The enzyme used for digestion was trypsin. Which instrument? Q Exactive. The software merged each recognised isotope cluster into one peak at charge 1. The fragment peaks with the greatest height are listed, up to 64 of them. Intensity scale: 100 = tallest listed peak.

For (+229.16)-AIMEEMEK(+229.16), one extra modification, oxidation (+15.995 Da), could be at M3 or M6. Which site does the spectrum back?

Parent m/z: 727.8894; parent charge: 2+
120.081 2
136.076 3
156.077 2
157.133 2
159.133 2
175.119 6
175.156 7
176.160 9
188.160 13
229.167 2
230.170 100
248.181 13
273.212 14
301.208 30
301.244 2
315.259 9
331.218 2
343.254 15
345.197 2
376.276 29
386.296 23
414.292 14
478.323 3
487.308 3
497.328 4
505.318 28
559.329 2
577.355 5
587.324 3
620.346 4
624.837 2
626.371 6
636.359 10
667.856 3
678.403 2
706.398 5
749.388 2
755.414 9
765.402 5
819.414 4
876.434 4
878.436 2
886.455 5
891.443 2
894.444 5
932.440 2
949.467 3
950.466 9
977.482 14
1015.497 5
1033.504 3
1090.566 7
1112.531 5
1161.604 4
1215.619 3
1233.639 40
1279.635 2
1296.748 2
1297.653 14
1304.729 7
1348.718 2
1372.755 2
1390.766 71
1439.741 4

ion(s): y3 at 636.359, y4 at 765.402 and y5 at 894.444 | fits: M3 | does not fit: M6. (+229.16)-AIM(+15.99)EEMEK(+229.16), modified at M3.

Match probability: 90%
Marked peaks:
376.276 y1
505.318 y2
636.359 y3
765.402 y4
894.444 y5
301.208 b1
414.292 b2
819.414 b5
487.308 y2-H2O
876.434 y5-H2O
977.482 y6-CH4SO
1090.566 y7-CH4SO
497.328 b3-CH4SO
626.371 b4-CH4SO
755.414 b5-CH4SO
886.455 b6-CH4SO
932.440 b6-H2O
1015.497 b7-CH4SO
273.212 a1
386.296 a2
230.170 cleaved tag